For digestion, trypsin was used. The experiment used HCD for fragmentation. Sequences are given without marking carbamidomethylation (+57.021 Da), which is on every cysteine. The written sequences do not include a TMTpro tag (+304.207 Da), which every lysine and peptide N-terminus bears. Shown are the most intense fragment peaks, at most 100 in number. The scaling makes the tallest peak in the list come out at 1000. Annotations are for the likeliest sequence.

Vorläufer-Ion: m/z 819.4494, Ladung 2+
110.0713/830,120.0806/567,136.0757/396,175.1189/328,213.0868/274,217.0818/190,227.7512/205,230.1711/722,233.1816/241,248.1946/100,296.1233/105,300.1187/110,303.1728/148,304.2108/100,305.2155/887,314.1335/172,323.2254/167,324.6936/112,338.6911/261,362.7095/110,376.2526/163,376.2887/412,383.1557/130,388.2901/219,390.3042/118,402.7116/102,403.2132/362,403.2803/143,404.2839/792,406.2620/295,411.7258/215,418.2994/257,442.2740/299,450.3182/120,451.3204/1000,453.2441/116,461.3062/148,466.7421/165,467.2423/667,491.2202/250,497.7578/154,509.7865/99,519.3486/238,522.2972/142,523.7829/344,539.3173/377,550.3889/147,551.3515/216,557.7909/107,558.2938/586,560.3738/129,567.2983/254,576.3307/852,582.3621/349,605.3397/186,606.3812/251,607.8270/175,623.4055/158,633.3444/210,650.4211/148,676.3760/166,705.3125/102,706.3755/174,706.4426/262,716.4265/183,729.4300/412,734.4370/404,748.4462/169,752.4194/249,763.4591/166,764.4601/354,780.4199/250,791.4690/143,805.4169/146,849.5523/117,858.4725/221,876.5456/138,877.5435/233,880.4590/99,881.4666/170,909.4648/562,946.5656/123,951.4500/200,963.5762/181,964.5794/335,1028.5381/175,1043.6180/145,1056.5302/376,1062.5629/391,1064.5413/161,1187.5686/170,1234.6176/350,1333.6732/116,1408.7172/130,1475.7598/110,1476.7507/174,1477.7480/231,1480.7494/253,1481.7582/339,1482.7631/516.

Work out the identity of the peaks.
{"y1 +K": 451.32, "y2 +M": 582.36, "y3 +F": 729.43, "y4 +E": 858.47, "y6 +GF": 1062.56, "y8 +GD": 1234.62, "b1 +V": 404.28, "b2 +G": 461.31, "b3 +D": 576.33, "b5 +GF": 780.42, "b6 +E": 909.46, "b7 +F": 1056.53, "b8 +M": 1187.57, "a1": 376.29, "a6": 881.47, "a7": 1028.54, "immonium F": 120.08, "intact tag": 305.22}

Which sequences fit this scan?
VGDGFEFMK (prob. 0.99)